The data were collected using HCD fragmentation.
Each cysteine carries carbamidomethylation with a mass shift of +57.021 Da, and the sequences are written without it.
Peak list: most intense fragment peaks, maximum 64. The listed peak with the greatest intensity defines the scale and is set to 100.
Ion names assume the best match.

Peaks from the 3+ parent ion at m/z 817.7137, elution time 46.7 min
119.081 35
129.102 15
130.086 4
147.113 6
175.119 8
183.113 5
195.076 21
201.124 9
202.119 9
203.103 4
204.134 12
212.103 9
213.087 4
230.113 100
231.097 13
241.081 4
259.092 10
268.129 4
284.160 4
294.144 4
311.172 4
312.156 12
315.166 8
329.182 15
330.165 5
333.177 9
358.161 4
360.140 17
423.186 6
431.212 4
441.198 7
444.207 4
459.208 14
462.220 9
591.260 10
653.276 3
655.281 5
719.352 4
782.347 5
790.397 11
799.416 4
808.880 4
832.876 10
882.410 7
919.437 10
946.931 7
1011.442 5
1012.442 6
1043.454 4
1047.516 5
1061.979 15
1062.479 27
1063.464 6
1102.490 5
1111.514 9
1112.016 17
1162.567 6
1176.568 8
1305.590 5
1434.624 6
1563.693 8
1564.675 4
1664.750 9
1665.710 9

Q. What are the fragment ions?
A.
y1+ +K 147.11
y2+ +G 204.13
y3+ +E 333.18
y4+ +E 462.22
y5+ +E 591.26
y6+ +K 719.35
y7+ +A 790.40
y8+ +E 919.44
y10+ +EK 1176.57
y13+ +EEE 1563.69
y13++ 782.35
y14+ +T 1664.75
y14++ 832.88
y15++ +V 882.41
y16++ +E 946.93
y17++ +E 1011.44
y18++ +T 1061.98
y19++ +V 1111.51
b2+ +TQ 230.11
b3+ +V 329.18
y1-H2O+ 129.10
y1-NH3+ 130.09
y3-H2O+ 315.17
y4-H2O+ 444.21
b2-H2O+ 212.10
b2-NH3+ 213.09
b3-H2O+ 311.17
b3-NH3+ 312.16
a2+ 202.12
int(VT-H2O) 183.11
int(VT) 201.12
int(TE-CO) 203.10
int(TE) 231.10
int(EE-H2O) 241.08
int(EE) 259.09
int(VTE) 330.17
int(EEV) 358.16
int(TEE) 360.14
int(VTEE) 459.21
y18++ isotope 1062.48
y19++ isotope 1112.02

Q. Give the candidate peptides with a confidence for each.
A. TQVTEEVTEEEEKEAKEEEGK
How sure: 0.99
Also possible: none in contention